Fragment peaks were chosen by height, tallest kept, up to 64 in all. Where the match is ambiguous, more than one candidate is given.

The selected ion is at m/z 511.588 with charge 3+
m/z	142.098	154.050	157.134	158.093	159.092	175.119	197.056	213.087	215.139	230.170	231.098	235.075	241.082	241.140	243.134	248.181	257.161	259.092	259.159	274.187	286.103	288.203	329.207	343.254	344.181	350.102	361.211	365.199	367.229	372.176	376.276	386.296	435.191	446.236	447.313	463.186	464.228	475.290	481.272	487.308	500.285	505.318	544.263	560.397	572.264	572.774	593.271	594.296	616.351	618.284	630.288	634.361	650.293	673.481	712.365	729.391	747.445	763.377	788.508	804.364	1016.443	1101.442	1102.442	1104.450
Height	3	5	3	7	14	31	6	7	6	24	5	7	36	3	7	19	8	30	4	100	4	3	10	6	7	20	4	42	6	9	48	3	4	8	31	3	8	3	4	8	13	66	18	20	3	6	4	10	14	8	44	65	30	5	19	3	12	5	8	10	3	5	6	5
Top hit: (+229.16)-MRPDWGDGDVR [0.99]
PTMs: a TMT 6/10/11-plex tag on the N-terminus; Backbone bonds with an ion: 8 of 10; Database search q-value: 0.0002; Order not shown by the fragments: P3-D4, G6-D7
Peaks accounted for: 158.093 y1-NH3, 159.092 immonium W, 175.119 y1, 230.170 tag ion, 257.161 y2-NH3, 259.159 b2^2, 274.187 y2, 361.211 b1, 365.199 b4^2, 446.236 y4, 500.285 b2-NH3, 544.263 b7^2, 572.774 b8^2, 618.284 y6, 630.288 b9^2, 712.365 b4-NH3, 729.391 b4, 804.364 y7, 1016.443 y9

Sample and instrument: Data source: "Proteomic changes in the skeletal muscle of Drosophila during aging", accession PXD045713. The sample originates from Drosophila melanogaster. Experimental condition: run type: fraction series; strain: w1118; material: thorax (skeletal muscle), male; mixed conditions: age 1 week and 8 weeks; fraction: 14. The digestion used trypsin. Setup: Orbitrap Fusion, HCD.